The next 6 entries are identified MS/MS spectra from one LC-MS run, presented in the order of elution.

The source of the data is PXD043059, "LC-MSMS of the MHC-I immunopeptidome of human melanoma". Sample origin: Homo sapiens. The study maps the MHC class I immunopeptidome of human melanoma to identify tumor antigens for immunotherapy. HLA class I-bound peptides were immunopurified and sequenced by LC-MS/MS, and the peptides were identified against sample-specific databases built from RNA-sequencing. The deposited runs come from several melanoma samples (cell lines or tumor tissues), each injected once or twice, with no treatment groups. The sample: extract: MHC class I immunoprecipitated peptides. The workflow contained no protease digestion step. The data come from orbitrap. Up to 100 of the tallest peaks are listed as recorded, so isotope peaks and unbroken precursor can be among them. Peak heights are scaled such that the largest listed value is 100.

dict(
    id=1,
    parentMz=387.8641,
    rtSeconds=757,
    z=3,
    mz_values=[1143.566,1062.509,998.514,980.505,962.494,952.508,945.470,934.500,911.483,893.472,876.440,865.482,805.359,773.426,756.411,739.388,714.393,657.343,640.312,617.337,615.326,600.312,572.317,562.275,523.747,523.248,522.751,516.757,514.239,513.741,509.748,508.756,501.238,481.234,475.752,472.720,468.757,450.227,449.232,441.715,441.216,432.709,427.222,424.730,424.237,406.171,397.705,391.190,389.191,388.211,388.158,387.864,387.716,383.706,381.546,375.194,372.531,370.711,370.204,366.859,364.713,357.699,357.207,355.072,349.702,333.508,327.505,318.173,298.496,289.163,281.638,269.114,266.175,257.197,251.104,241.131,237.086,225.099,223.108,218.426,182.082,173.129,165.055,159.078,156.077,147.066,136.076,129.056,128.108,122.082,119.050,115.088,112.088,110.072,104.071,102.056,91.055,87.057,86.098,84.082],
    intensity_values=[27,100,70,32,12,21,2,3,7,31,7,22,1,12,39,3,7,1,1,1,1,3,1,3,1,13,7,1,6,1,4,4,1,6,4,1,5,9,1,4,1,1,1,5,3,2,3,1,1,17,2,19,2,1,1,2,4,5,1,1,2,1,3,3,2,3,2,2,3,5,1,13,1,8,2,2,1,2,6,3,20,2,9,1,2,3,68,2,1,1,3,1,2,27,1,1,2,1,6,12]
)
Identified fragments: [(182.082, "y1+ +Y"), (269.114, "y2+ +S"), (406.171, "y3+ +H"), (562.275, "y4+ +R"), (281.638, "y4++"), (805.359, "y6+ +NE"), (481.234, "y7++ +R"), (1062.509, "y8+ +T"), (600.312, "b5+"), (756.411, "b6+ +R"), (893.472, "b7+ +H"), (980.505, "b8+ +S"), (251.104, "y2-H2O+"), (472.720, "y7-NH3++"), (522.751, "y8-H2O++"), (523.248, "y8-NH3++"), (739.388, "b6-NH3+"), (876.440, "b7-NH3+"), (962.494, "b8-H2O+"), (173.129, "a2+"), (572.317, "a5+"), (865.482, "a7+"), (952.508, "a8+"), (387.864, "precursor+++"), (225.099, "internal HS"), (87.057, "immonium N"), (102.056, "immonium E"), (110.072, "immonium H"), (112.088, "immonium R-NH3"), (136.076, "immonium Y"), (523.747, "y8-NH3++ iso1")]
Interpretation: VTRNERHSY
Probability: 0.99
Modifications: none; Chemical formula: C48H76N18O16; Precursor error: +1.5 ppm; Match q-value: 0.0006

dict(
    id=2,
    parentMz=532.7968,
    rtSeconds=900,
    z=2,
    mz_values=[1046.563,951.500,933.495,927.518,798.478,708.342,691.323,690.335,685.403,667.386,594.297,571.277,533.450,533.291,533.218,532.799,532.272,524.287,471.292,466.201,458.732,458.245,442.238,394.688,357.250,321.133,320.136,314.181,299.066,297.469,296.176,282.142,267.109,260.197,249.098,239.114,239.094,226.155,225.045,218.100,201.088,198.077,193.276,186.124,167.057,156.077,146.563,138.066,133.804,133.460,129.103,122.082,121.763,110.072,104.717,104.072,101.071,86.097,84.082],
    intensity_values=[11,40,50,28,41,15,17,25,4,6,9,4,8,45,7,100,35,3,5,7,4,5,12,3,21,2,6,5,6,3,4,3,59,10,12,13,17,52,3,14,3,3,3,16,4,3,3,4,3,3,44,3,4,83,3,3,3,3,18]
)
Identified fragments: [(260.197, "y2+ +KI"), (357.250, "y3+ +P"), (471.292, "y4+ +N"), (798.478, "y7+ +AQK"), (927.518, "y8+ +E"), (267.109, "b2+ +HE"), (466.201, "b4+ +AQ"), (594.297, "b5+ +K"), (708.342, "b6+ +N"), (933.495, "b8+ +PK"), (249.098, "b2-H2O+"), (320.136, "b3-H2O+"), (690.335, "b6-H2O+"), (691.323, "b6-NH3+"), (394.688, "b7-NH3++"), (458.245, "b8-H2O++"), (458.732, "b8-NH3++"), (239.114, "a2+"), (524.287, "precursor-NH3++"), (532.799, "precursor++"), (201.088, "internal EA"), (226.155, "internal PK"), (442.238, "internal AQKN"), (84.082, "immonium K-NH3"), (86.097, "immonium L/I"), (101.071, "immonium Q"), (110.072, "immonium H")]
Interpretation: HEAQKNPKI
Probability: 0.99
Modifications: none; Chemical formula: C46H77N15O14; Precursor error: +1.5 ppm; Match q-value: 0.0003

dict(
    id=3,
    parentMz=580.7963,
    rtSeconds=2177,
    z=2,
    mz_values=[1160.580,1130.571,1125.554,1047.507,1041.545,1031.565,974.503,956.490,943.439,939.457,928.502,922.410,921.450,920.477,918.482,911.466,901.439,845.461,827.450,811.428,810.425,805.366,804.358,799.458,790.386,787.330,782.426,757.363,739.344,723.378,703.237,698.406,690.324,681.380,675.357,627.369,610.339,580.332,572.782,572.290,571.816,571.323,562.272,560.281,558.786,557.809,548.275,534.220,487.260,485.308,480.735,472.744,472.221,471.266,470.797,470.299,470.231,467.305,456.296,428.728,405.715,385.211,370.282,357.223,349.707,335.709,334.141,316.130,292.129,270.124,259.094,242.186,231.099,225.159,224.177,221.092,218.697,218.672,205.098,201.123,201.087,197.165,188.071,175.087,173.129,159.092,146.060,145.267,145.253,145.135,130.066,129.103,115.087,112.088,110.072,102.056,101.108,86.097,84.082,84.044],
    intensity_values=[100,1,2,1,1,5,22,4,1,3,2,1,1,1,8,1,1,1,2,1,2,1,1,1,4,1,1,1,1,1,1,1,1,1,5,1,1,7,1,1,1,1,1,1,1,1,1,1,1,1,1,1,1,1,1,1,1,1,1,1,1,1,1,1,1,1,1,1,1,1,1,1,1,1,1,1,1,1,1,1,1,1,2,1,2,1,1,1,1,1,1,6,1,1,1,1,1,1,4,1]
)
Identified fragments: [(205.098, "y1+ +W"), (334.141, "y2+ +E"), (534.220, "y4+ +AE"), (690.324, "y5+ +R"), (804.358, "y6+ +N"), (480.735, "y7++ +R"), (201.123, "b2+ +SL"), (357.223, "b3+ +R"), (471.266, "b4+ +N"), (627.369, "b5+ +R"), (698.406, "b6+ +A"), (349.707, "b6++"), (827.450, "b7+ +E"), (956.490, "b8+ +E"), (316.130, "y2-H2O+"), (787.330, "y6-NH3+"), (943.439, "y7-NH3+"), (472.221, "y7-NH3++"), (610.339, "b5-NH3+"), (681.380, "b6-NH3+"), (810.425, "b7-NH3+"), (405.715, "b7-NH3++"), (939.457, "b8-NH3+"), (470.231, "b8-NH3++"), (173.129, "a2+"), (799.458, "a7+"), (928.502, "a8+"), (572.290, "precursor-NH3++"), (1160.580, "precursor+"), (84.044, "immonium E-H2O"), (86.097, "immonium L/I"), (102.056, "immonium E"), (112.088, "immonium R-NH3"), (159.092, "immonium W"), (805.366, "y6+ iso1"), (811.428, "b7-NH3+ iso1")]
Interpretation: SLRNRAEEW
Probability: 0.90
Modifications: none; Chemical formula: C49H77N17O16; Precursor error: +4.0 ppm; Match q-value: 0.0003

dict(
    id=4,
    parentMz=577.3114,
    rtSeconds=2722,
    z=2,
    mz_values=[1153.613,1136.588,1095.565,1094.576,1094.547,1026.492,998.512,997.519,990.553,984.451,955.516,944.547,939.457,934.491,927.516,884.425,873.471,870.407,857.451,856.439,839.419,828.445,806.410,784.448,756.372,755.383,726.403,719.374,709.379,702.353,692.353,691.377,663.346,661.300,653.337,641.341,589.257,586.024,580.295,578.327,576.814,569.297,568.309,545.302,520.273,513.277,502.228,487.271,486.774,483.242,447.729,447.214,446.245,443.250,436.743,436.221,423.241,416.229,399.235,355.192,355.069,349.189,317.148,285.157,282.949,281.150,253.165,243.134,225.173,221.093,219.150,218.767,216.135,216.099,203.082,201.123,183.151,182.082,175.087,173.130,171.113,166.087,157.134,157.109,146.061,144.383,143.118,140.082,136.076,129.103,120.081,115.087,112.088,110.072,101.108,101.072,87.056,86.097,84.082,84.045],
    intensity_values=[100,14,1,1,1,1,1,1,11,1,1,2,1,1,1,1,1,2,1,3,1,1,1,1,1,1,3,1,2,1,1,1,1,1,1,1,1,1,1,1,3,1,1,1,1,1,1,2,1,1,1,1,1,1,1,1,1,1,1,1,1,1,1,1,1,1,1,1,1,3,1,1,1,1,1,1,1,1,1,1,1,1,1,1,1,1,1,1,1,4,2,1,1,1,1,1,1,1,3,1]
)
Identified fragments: [(182.082, "y1+ +Y"), (281.150, "y2+ +V"), (641.341, "y5+ +GRF"), (755.383, "y6+ +N"), (884.425, "y7+ +E"), (997.519, "y8+ +L"), (399.235, "b3+ +RLE"), (513.277, "b4+ +N"), (726.403, "b6+ +GR"), (873.471, "b7+ +F"), (486.774, "b8++ +V"), (253.165, "b2-NH3+"), (709.379, "b6-NH3+"), (355.192, "b6-NH3++"), (856.439, "b7-NH3+"), (955.516, "b8-NH3+"), (568.309, "precursor-H2O++"), (1153.613, "precursor+"), (84.045, "immonium E-H2O"), (86.097, "immonium L/I"), (87.056, "immonium N"), (112.088, "immonium R-NH3"), (120.081, "immonium F"), (136.076, "immonium Y")]
Interpretation: RLENGRFVY
Probability: 0.90
Modifications: none; Chemical formula: C52H80N16O14; Precursor error: +3.7 ppm; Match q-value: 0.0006

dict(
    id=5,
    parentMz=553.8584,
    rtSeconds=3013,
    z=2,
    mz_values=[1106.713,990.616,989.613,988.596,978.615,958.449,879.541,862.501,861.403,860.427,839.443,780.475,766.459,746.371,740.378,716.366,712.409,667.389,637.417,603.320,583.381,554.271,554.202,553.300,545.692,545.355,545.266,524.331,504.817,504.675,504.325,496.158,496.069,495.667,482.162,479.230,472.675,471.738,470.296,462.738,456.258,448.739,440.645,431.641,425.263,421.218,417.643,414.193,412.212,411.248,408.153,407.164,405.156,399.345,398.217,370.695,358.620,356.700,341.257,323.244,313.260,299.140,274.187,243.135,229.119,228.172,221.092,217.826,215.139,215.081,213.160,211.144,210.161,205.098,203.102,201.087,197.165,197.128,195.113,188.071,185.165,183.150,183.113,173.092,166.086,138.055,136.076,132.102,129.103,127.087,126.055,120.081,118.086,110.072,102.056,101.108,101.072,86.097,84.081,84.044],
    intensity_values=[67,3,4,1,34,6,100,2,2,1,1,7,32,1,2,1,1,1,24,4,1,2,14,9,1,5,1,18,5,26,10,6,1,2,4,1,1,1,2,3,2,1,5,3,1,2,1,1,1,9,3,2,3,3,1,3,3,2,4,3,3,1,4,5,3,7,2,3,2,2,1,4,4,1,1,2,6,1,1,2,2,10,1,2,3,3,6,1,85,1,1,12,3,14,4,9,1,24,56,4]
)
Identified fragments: [(118.086, "y1+ +V"), (274.187, "y2+ +R"), (411.248, "y3+ +H"), (524.331, "y4+ +L"), (637.417, "y5+ +I"), (766.459, "y6+ +E"), (879.541, "y7+ +L"), (978.615, "y8+ +V"), (228.172, "b2+ +KV"), (341.257, "b3+ +L"), (470.296, "b4+ +E"), (583.381, "b5+ +I"), (989.613, "b8+ +LHR"), (210.161, "b2-H2O+"), (211.144, "b2-NH3+"), (323.244, "b3-H2O+"), (101.108, "a1+"), (313.260, "a3+"), (1106.713, "precursor+"), (185.165, "internal VL-CO"), (213.160, "internal VL"), (215.139, "internal LE-CO"), (243.135, "internal LE"), (84.044, "immonium E-H2O"), (84.081, "immonium K-NH3"), (86.097, "immonium L/I"), (102.056, "immonium E"), (110.072, "immonium H"), (990.616, "b8+ iso1")]
Interpretation: KVLEILHRV
Probability: 0.99
Modifications: none; Chemical formula: C51H91N15O12; Precursor error: +4.6 ppm; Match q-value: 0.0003

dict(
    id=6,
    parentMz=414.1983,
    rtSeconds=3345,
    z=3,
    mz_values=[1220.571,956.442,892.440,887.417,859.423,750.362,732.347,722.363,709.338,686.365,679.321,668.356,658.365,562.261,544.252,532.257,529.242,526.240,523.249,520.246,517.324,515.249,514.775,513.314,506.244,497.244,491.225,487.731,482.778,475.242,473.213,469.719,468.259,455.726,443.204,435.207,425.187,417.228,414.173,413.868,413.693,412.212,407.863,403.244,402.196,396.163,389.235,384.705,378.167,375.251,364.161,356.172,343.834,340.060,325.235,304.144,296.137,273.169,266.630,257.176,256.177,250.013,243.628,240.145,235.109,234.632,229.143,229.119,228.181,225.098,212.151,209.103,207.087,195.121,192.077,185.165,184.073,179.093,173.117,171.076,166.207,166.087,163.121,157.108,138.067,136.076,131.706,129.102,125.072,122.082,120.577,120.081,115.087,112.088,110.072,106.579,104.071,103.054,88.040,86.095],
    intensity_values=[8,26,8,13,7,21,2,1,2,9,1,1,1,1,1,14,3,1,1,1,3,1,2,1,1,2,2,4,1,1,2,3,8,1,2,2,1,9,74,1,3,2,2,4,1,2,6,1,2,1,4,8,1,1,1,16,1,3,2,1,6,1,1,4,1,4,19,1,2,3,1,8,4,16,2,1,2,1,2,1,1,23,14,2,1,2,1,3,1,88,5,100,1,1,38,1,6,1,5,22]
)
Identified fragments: [(166.087, "y1+ +F"), (491.225, "y4+ +HST"), (562.261, "y5+ +A"), (709.338, "y6+ +F"), (304.144, "b2+ +RM(+15.99)"), (417.228, "b3+ +I"), (532.257, "b4+ +D"), (266.630, "b4++"), (679.321, "b5+ +F"), (750.362, "b6+ +A"), (887.417, "b7+ +H"), (487.731, "b8++ +S"), (473.213, "y4-H2O+"), (544.252, "y5-H2O+"), (240.145, "b2-CH4SO+"), (468.259, "b4-CH4SO+"), (686.365, "b6-CH4SO+"), (732.347, "b6-H2O+"), (435.207, "b7-H2O++"), (956.442, "b8-H2O+"), (529.242, "b9-H2O++"), (389.235, "a3+"), (722.363, "a6+"), (859.423, "a7+"), (207.087, "internal HS-H2O"), (209.103, "internal AH"), (225.098, "internal HS"), (229.119, "internal ID"), (296.137, "internal AHS"), (356.172, "internal FAH"), (443.204, "internal FAHS"), (86.095, "immonium L/I"), (88.040, "immonium D"), (110.072, "immonium H"), (112.088, "immonium R-NH3"), (120.081, "immonium F")]
Interpretation: RM(+15.99)IDFAHSTF
Probability: 0.99
Modifications: oxidation on M2; Chemical formula: C55H81N15O16S; Precursor error: +2.0 ppm; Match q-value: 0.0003